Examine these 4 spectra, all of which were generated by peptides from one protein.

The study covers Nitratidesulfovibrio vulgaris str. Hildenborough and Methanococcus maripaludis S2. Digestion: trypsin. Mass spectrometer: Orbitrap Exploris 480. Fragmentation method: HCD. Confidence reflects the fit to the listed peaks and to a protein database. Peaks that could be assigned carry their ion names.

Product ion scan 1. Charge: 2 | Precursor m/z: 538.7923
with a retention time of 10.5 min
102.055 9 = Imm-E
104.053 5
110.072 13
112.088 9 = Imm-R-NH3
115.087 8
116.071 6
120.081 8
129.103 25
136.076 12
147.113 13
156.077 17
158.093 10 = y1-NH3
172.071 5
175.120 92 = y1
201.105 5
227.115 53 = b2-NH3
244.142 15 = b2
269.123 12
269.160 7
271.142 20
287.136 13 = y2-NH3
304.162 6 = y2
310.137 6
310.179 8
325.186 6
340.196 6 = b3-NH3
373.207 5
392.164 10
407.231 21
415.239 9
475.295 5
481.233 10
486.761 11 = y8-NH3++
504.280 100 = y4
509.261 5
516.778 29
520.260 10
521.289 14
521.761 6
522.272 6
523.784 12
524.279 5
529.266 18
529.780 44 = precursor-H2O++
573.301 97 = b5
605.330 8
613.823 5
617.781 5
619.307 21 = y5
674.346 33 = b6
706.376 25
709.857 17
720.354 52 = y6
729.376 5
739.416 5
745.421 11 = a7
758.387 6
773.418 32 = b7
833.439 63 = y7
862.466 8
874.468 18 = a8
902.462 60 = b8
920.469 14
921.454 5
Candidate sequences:
1) SRITDTVER | very strong, 99%

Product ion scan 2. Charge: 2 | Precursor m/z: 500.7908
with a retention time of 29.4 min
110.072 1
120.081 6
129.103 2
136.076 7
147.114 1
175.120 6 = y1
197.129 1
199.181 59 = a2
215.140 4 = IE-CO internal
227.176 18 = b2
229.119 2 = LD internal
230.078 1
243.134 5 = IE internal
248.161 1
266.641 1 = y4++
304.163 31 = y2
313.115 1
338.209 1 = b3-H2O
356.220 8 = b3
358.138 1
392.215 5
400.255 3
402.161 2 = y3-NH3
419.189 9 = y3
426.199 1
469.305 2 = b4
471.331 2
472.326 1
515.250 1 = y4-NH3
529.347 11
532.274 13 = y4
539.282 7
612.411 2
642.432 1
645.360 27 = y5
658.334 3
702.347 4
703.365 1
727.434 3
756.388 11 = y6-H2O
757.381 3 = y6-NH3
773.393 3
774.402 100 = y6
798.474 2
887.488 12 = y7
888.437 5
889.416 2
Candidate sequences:
1) LIELLDER | very strong, 99%
Probable co-eluting peptide: KTGLVLDAYFSGTK (3+, m/z 500.61): 147.11: y1; 248.16: y2; 392.22: y4; 400.26: b4; 539.28: y5; 612.41: b6; 702.35: y6; 727.43: b7; 798.47: b8

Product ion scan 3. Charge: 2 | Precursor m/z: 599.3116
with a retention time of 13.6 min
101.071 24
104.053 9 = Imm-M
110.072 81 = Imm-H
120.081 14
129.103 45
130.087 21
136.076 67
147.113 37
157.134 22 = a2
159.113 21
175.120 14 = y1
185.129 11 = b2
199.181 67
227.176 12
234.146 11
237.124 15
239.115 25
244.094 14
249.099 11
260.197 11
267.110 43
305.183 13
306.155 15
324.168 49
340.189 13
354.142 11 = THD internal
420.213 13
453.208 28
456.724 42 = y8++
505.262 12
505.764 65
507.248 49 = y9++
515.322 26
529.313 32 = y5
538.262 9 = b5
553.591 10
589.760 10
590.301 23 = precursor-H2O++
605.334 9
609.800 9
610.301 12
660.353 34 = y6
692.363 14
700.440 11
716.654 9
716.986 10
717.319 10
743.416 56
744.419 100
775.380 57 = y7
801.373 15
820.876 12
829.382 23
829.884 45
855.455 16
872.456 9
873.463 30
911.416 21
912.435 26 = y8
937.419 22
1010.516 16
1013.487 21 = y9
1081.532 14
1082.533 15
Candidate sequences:
1) AITHDMPGVTR | very strong, 99%
Probable co-eluting peptide: SVHEPMPTGIK (2+, m/z 598.31): 147.11: y1; 260.20: y2; 324.17: b3; 453.21: b4; 515.32: y5; 743.42: y7; 872.46: y8

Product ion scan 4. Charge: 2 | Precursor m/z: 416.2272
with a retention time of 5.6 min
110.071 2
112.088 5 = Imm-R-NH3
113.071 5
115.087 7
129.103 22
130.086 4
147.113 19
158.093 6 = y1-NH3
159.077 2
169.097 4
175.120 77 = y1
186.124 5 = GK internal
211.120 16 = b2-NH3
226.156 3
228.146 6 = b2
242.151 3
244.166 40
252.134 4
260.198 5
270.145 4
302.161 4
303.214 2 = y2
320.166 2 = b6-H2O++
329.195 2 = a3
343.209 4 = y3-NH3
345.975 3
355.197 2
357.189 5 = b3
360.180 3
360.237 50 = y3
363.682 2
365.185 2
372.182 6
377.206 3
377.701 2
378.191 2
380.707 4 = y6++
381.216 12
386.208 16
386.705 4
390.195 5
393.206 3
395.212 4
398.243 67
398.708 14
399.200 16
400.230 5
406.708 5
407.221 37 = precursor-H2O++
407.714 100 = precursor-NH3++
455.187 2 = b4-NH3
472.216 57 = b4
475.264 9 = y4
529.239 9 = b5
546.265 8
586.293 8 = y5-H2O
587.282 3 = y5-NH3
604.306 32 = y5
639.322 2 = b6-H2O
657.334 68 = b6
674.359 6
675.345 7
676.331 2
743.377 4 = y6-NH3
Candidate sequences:
1) AREDGKR | very strong, 99%

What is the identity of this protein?
GTPase Der (der, Q725L9, Nitratidesulfovibrio vulgaris).

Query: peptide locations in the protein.
AITHDMPGVTR (28-38), SRITDTVER (288-296), LIELLDER (329-336), AREDGKR (354-360).

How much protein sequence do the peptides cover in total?
Residues covered: 35; residues in the protein: 491; coverage: 7%.